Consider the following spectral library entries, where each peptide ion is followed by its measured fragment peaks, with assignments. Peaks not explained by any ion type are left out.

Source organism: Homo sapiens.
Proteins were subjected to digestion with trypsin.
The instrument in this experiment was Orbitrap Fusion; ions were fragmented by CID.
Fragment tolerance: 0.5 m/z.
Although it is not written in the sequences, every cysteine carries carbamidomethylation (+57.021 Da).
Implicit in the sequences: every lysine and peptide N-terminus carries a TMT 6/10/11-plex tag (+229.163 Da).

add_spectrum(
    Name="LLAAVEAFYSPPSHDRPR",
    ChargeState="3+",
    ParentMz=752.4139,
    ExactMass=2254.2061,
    mz_array=[428.15, 697.54, 715.64, 746.78, 826.57, 864.29, 897.62, 900.66, 914.80, 957.29, 992.85, 1044.81, 1294.79],
    intensity_array=[4622, 2355, 6700, 7561, 5991, 1683, 3258, 2122, 10000, 2061, 3333, 2242, 3392],
    ann=["y3", "b5", "y12²⁺", "prec-H2O³⁺", "b6", "y7", "b7", "y16²⁺", "b15²⁺", "y17²⁺", "b16²⁺", "b8", "b10"]
)
Confidence: 0.90